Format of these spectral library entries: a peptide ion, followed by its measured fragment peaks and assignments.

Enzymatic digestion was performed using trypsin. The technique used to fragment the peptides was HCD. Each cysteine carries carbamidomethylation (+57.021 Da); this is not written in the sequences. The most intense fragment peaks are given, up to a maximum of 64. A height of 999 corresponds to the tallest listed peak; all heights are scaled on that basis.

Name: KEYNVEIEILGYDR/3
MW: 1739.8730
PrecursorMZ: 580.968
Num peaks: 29
136.076 122 Y immonium
158.056 38
158.093 51 y1-NH3
175.119 372 y1
193.098 60
197.130 30
199.182 33
215.140 43 int. EI-CO
222.738 105
243.135 107 int. EI
273.119 111 y2-NH3
278.113 30 int. YN
290.146 36 y2
453.209 112 y3
475.199 32
493.202 31 y4-NH3
506.227 45 int. EYNV
510.231 999 y4
518.226 33 b4-NH3
617.295 37 b5-NH3
623.316 476 y5
634.319 128 b5
736.408 205
737.399 56
746.346 33
763.363 239 b6
865.438 145 y7
876.443 120 b7
1005.490 243 b8
Confidence: 0.99

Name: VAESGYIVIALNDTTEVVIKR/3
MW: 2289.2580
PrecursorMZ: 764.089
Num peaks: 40
171.114 599 b2
172.072 76
175.119 364 y1
185.129 425 int. IA
201.087 132 int. AE
221.091 83 int. GY
224.600 95
240.285 60
251.151 124
256.165 219
283.104 68
286.188 62 y2-NH3
298.212 101 int. IAL
300.156 69 b3
303.212 85 y2
308.172 65
334.176 72 int. GYI
335.135 322
369.248 64
400.161 70
401.148 116
405.213 94
416.299 226 y3
418.172 81
419.156 90
502.227 106
515.365 324 y4
518.188 76
534.342 83
614.435 326 y5
743.475 121 y6
844.525 331 y7
945.568 405 y8
1060.604 400 y9
1174.646 777 y10
1287.725 495 y11
1358.764 999 y12
1471.835 211 y13
1542.869 355
1543.847 102
Confidence: 0.90